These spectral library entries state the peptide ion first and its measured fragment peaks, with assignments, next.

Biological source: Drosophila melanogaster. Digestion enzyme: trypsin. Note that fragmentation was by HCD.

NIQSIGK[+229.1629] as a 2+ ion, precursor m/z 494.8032
110.072 6
112.087 2
136.076 2
141.103 14
155.118 21
158.093 3
170.093 4
171.077 5
173.129 3
173.150 2
175.119 11
176.160 2
180.077 3
181.061 1
183.113 18
188.103 4 internal-QS-CO
198.088 16 internal-QS-H2O
199.072 4
200.140 99 a2
211.109 2 b2-NH3
216.098 7 internal-QS
225.124 2
228.135 20 b2
230.078 2
230.171 29 whole tag
242.150 3 internal-IQ
245.161 3
250.159 3
252.135 3
266.150 3
280.130 2
293.162 2
294.145 4
297.156 2
311.172 6
321.156 4
322.140 5
329.240 2
338.183 2 b3-H2O
339.167 6 b3-NH3
356.194 6 b3
363.229 2
372.235 9 y5-H2O^2+
376.277 17 y1
425.215 2 b4-H2O
433.298 100 y2
546.383 32 y3
556.368 2
595.368 2
615.404 2 y4-H2O
629.384 2
630.388 3
633.415 49 y4
643.400 2
660.388 1
700.421 2
701.423 3
743.463 5 y5-H2O
744.447 13 y5-NH3
761.474 16 y5
830.494 2
831.494 3
833.502 4
834.502 5
Match probability: 0.99

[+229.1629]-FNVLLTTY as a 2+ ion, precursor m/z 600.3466
106.114 4
112.076 2
120.081 9 imm F
120.734 3
132.081 2
136.076 24 imm Y
138.598 2
139.087 3
155.082 3
157.097 4
159.092 19
160.741 2
165.055 11
166.086 4
175.108 10 internal-TT-CO
182.081 27 y1
185.092 12 internal-TT-H2O
187.087 2
188.160 4
197.129 4 internal-LT-H2O
203.103 4 internal-TT
208.097 3
213.719 7
213.726 3
215.139 6 internal-LT
225.209 2
230.170 40 whole tag
230.177 4
237.123 5
248.181 11
265.119 4 y2-H2O
283.129 9 y2
301.974 2
303.101 2
310.213 2
315.259 4
319.218 3
322.139 3
343.255 7
348.156 4
349.244 8 a1
376.276 3
377.238 20 b1
430.286 3
457.297 3
463.286 12 a2
491.282 100 b2
492.266 2
499.308 3
517.319 3
530.350 3
540.337 2
558.345 3
562.355 51 a3
572.338 2 b3-H2O
575.372 4
590.350 73 b3
658.409 7
675.439 6 a4
686.404 12 b4-NH3
699.425 3
703.434 27 b4
816.519 3 b5
899.557 2 b6-H2O
Match probability: 0.99

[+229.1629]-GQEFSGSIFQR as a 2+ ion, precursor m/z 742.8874
110.072 17
112.087 8 imm R-NH3
115.087 6
116.071 13
120.081 100 imm F
136.076 18
147.113 10
158.093 17 y1-NH3
159.092 10
165.103 8
173.129 7 internal-SI-CO
175.119 75 y1
176.160 7
188.160 10
201.124 6 internal-SI
226.119 6
227.103 8
230.170 63 whole tag
258.145 9 internal-GSI
259.197 8 a1
268.141 8
269.125 11
276.135 12 internal-FQ
286.151 18 y2-NH3
287.192 18 b1
303.178 8 y2
380.696 6
387.256 12 a2
415.251 18 b2
416.194 15
433.221 11 y3-NH3
450.247 9 y3
516.299 15 a3
544.295 39 b3
602.315 7
663.368 8 a4
691.363 21 b4
707.386 10 y6
715.400 7
718.400 9
734.378 7 p-NH3^2+
778.395 12 b5
794.418 15 y7
801.411 14
802.415 15
835.417 28 b6
884.449 9
885.451 9
894.454 30 a7
904.439 28 b7-H2O
922.450 71 b7
941.486 27 y8
1007.538 14 a8
1017.525 9 b8-H2O
1035.534 23 b8
1070.528 14 y9
1182.601 9 b9
1198.676 11
1255.608 19
1309.623 20
1312.630 13
1326.645 56
1327.645 58
1329.655 56
Match probability: 0.99

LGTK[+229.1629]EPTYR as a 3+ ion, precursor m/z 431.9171
110.072 49
112.087 9 imm R-NH3
116.071 7
120.081 15
136.076 40 imm Y
147.113 10
155.082 6
158.093 17 y1-NH3
171.113 8 b2
173.150 6
175.119 51 y1
176.160 6
181.098 12
186.154 6
188.160 6
195.113 9
199.108 9
205.098 4
206.093 6
209.093 5
230.171 100 whole tag
237.124 11
240.135 6
247.197 4
248.181 7
258.146 8
265.119 5
266.693 14
268.646 9 y4^2+
287.192 6
315.260 31
321.156 11 y2-NH3
338.183 18 y2
343.255 47
370.730 10 b5-H2O^2+
372.282 9
376.277 12
379.735 10 b5^2+
400.277 45
422.204 4 y3-NH3
429.304 4
439.231 31 y3
456.339 4
457.299 12
463.309 11
473.330 32
483.314 13
487.309 4
492.259 5
501.325 28
505.320 9
518.273 10 y4-H2O
518.351 17
519.257 10 y4-NH3
520.331 7
536.284 79 y4
629.420 17 b4
633.414 12
647.316 9 y5-H2O
665.327 9 y5
704.454 34
705.450 35
707.461 22
708.459 31
Match probability: 0.99

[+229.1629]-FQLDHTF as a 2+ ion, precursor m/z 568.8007
101.071 3 imm Q
110.072 100 imm H
120.081 10 imm F
136.076 1
156.077 2
158.092 2
159.092 3
166.086 9 y1
166.097 3
175.119 6
176.082 4
176.160 3
186.153 1
188.160 4
190.061 2
193.109 5
195.088 1
197.129 1
207.088 2
214.155 1
221.104 1 internal-HT-H2O
221.129 1
225.098 6 internal-DH-CO
225.123 1
230.114 2
230.170 33 whole tag
230.176 3
235.083 1
236.067 4
239.114 5 internal-HT
253.093 8 internal-DH
255.145 1
262.151 1
267.134 3 y2
319.104 1
336.130 1
348.168 1
349.243 9 a1
366.177 2 internal-LDH
376.276 2
377.238 21 b1
386.182 4 y3-H2O
394.265 7
412.735 3
431.204 2
435.737 2 b5^2+
449.214 1
459.199 1
477.257 1 b6-H2O^2+
477.302 8 a2
478.285 1
483.199 1
489.360 2
501.210 1 y4-H2O
505.297 39 b2
573.360 1
590.387 7 a3
601.356 2 b3-NH3
606.346 2
618.382 9 b3
635.408 3
661.423 4
716.382 1 b4-NH3
733.409 46 b4
Match probability: 0.95